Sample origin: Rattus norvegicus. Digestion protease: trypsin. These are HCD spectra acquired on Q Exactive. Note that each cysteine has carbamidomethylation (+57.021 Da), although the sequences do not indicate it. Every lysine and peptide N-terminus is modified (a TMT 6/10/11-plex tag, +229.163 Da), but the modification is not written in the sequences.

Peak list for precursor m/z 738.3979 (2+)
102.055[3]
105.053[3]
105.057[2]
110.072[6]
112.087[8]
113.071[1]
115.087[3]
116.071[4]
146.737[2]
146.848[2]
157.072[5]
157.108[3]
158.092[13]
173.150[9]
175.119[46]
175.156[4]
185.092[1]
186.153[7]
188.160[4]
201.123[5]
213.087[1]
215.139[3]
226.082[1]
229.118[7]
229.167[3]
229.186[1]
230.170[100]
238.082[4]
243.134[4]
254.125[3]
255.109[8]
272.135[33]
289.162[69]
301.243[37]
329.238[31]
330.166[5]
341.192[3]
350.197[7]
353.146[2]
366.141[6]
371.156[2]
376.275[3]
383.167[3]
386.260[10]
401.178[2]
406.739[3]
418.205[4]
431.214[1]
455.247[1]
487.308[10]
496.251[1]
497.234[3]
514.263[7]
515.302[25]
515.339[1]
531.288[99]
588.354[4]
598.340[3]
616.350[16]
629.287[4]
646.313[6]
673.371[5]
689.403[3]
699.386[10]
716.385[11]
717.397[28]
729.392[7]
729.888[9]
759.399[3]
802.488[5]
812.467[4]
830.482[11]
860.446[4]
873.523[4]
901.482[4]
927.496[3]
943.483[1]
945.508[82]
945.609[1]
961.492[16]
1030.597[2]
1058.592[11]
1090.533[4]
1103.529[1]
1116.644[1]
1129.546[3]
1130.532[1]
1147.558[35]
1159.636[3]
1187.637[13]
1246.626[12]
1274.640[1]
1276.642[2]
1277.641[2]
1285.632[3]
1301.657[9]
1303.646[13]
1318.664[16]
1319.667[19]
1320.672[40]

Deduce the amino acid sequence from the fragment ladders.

The neutral mass calculated from the precursor m/z 738.3979 and charge 2+ is 1474.781 Da.

y ladder from the C-terminus, baseline water + proton = 19.018:
y1 175.119: +156.101 = R
y2 289.162: +114.043 = N
y3 418.205: +129.043 = E
y4 531.288: +113.083 = L/I
y5 646.313: +115.025 = D
y6 759.399: +113.086 = L/I
y7 860.446: +101.047 = T
y8 961.492: +101.046 = T
y9 1090.533: +129.041 = E
y10 1147.558: +57.025 = G
From the last y ion to the whole peptide (MH+): 328.23 = V with the terminal +229.16

Beginning at a proton (1.007), read the b ions from the N-terminus:
b1 329.238: +328.231 = V with the terminal +229.16
b2 386.260: +57.022 = G
b3 515.302: +129.042 = E
b4 616.350: +101.048 = T
b5 717.397: +101.047 = T
b6 830.482: +113.085 = L/I
b7 945.508: +115.026 = D
b8 1058.592: +113.084 = L/I
b9 1187.637: +129.045 = E
Final b -> MH+ less water: 270.14 = a gap, perhaps N + R

The match is the peptide VGETTIDLENR. Its calculated mass is 1474.783 Da. Telling L from I takes more than these masses.

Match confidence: 99%
Fragment matches: 175.119: y_1; 289.162: y_2; 418.205: y_3; 531.288: y_4; 646.313: y_5; 759.399: y_6; 860.446: y_7; 961.492: y_8; 1090.533: y_9; 1147.558: y_10; 329.238: b_1; 386.260: b_2; 515.302: b_3; 616.350: b_4; 717.397: b_5; 830.482: b_6; 945.508: b_7; 1058.592: b_8; 1187.637: b_9; 157.108: y_1-18; 158.092: y_1-17; 272.135: y_2-17; 401.178: y_3-17; 514.263: y_4-17; 629.287: y_5-17; 943.483: y_8-18; 1129.546: y_10-18; 1130.532: y_10-17; 598.340: b_4-18; 699.386: b_5-18; 812.467: b_6-18; 927.496: b_7-18; 301.243: a_1; 487.308: a_3; 588.354: a_4; 689.403: a_5; 802.488: a_6; 1030.597: a_8; 1159.636: a_9; 729.392: p-18^2; 729.888: p-17^2; 201.123: internal-ID-28; 215.139: internal-TI; 229.118: internal-ID; 243.134: internal-LE; 330.166: internal-TID; 431.214: internal-TTID; 102.055: Imm-E; 112.087: Imm-R-17; 230.170: intact tag